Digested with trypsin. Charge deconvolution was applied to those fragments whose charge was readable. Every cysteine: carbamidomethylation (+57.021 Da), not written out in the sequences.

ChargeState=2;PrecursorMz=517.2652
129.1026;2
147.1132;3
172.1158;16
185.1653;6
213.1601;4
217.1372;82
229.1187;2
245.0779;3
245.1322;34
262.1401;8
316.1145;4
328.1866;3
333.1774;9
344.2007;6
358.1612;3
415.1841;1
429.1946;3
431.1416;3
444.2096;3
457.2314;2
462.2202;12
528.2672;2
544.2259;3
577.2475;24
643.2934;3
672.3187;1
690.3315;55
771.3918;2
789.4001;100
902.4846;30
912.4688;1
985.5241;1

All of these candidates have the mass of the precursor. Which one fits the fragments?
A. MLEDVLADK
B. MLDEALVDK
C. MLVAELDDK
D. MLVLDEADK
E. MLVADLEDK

Option D: MLVLDEADK.

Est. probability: 0.99
Annotation: 129.1026 (y1-H2O), 147.1132 (y1), 185.1653 (LV-CO internal), 213.1601 (LV internal), 217.1372 (a2), 229.1187 (LD internal), 245.0779 (DE internal), 245.1322 (b2), 262.1401 (y2), 316.1145 (DEA internal), 328.1866 (VLD internal), 333.1774 (y3), 344.2007 (b3), 358.1612 (LDE internal), 431.1416 (DEAD internal), 444.2096 (y4-H2O), 457.2314 (VLDE internal), 462.2202 (y4), 577.2475 (y5), 672.3187 (y6-H2O), 690.3315 (y6), 771.3918 (y7-H2O), 789.4001 (y7), 902.4846 (y8)